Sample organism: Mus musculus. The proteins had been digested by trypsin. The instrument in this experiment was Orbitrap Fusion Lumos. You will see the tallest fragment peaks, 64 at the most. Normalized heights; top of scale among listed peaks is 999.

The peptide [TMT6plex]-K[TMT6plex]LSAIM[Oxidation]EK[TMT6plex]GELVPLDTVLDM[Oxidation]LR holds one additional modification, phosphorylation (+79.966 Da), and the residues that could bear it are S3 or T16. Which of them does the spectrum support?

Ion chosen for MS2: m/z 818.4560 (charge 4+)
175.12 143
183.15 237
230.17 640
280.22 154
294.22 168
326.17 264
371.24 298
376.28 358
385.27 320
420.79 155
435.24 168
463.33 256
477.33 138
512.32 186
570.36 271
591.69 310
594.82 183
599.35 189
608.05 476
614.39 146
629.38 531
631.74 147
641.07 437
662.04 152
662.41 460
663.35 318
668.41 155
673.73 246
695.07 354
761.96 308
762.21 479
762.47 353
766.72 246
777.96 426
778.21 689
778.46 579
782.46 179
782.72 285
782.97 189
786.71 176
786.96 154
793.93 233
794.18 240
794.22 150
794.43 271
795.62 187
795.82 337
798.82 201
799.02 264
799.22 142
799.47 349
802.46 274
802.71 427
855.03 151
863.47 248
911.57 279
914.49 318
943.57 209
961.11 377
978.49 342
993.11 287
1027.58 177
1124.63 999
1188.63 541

The modification resides on S3; written in full, [TMT6plex]-K[TMT6plex]LS[Phospho]AIM[Oxidation]EK[TMT6plex]GELVPLDTVLDM[Oxidation]LR. When tested against b12^3+ at 695.07, y8 at 978.49 and y10 at 1188.63, the placement at S3 holds and the placement at T16 does not.

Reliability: near certain, 99%
Assignments: 1124.63 y10-CH4SO, 230.17 intact tag, 1188.63 y10, 802.71 prec-CH4SO^4+ M+1, 695.07 b12^3+, 799.47 y7-CH4SO, 978.49 y8, 385.27 b3-H3PO4^2+, 914.49 y8-CH4SO, 663.35 y5, 371.24 y3-CH4SO, 993.11 b12-H3PO4^2+, 802.46 prec-CH4SO^4+, 794.43 y14^2+ M+1, 326.17 internal-PLD, 863.47 y7, 793.93 y14^2+, 943.57 b11-H3PO4^2+, 599.35 y5-CH4SO, 594.82 y10^2+, 1027.58 y9-CH4SO, 294.22 b1^2+, 435.24 y3, 420.79 b4-H3PO4^2+, 662.04 b11^3+, 175.12 y1, 477.33 b5-H3PO4^2+